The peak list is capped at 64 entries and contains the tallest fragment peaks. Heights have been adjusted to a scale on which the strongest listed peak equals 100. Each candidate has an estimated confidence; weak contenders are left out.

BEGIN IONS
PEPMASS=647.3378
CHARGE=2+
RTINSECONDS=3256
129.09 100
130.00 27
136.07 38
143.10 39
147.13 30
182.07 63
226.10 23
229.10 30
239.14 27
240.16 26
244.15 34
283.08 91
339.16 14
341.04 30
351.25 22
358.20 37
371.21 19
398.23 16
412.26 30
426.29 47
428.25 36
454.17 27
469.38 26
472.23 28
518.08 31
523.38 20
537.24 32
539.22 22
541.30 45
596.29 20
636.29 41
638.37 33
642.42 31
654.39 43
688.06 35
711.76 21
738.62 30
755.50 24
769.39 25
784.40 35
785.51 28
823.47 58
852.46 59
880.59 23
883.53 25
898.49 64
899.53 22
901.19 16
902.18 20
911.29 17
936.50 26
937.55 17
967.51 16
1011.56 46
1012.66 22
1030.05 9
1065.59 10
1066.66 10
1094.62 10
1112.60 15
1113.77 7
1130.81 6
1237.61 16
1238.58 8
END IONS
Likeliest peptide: GGNELGLKEITY
Posterior probability: 0.99
Other contenders: none
Modified residues: none
Monoisotopic mass: 1292.6612 Da
Bond coverage: 7 of 11
Taxon: Homo sapiens
Neutral mass: 1292.661 Da
Ions assigned: Y immonium (136.07) | y1+ (182.07) | b3+ (229.10) | y2+ (283.08) | b4-NH3+ (341.04) | b4+ (358.20) | y7++ (412.26) | b5-NH3+ (454.17) | parent-H2O++ (638.37) | b8+ (769.39) | y7+ (823.47) | b9+ (898.49) | b9+ 13C (899.53) | y8+ (936.50) | y8+ 13C (937.55) | b10+ (1011.56) | b10+ 13C (1012.66) | y9+ (1065.59) | b11-H2O+ (1094.62) | b11+ (1112.60) | b11+ 13C (1113.77)

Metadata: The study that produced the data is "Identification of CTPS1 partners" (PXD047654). The sample was taken from Homo sapiens. The study asks which proteins associate with the CTP synthetase CTPS1. GFP-tagged CTPS1 or GFP alone was stably expressed in CTPS1-knockout HEK293T cells and pulled down with anti-GFP beads for interactor identification by LC-MS/MS, with four independent samples per bait. Conditions of this sample: strain: HEK293T; material: cells; extract: GFP-Trap immunoprecipitate, on-bead tryptic digest. Digestion was done with trypsin. MS instrument: Orbitrap Fusion | fragmentation: HCD. Fragments were measured at unit resolution, so match them within 0.5 m/z.